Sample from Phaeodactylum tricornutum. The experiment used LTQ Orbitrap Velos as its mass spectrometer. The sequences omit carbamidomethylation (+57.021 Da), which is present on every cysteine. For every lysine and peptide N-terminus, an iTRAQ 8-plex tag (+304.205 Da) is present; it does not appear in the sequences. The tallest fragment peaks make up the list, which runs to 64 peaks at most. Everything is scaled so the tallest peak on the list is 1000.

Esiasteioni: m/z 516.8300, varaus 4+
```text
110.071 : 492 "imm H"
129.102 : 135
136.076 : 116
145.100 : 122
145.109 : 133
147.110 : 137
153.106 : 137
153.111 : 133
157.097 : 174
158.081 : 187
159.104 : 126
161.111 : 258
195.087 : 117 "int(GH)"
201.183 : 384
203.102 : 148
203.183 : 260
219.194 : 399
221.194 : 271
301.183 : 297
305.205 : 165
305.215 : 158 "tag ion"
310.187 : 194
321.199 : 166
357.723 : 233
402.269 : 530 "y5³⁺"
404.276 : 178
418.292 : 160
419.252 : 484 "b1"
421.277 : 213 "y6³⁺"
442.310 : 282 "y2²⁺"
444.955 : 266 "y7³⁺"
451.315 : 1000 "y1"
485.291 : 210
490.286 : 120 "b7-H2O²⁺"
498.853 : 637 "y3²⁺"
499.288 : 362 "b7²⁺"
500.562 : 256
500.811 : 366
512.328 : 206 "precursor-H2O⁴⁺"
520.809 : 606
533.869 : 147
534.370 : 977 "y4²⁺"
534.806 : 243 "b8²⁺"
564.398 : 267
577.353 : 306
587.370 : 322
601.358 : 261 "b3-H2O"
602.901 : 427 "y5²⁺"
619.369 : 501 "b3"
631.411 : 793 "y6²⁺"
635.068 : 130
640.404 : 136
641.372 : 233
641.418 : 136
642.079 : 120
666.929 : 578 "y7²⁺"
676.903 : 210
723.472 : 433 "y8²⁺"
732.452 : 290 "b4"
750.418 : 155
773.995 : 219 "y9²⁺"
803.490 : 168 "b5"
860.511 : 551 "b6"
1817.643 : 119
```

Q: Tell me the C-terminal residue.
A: Residue: lysine (K).

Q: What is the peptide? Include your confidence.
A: NVTLAGHALKK, 99%

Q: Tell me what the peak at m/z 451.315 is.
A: The m/z 451.315 peak is y1, meaning the last residue (K), charge 1+.

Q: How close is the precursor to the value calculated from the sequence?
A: -3.6 ppm, based on a calculated m/z of 516.8319.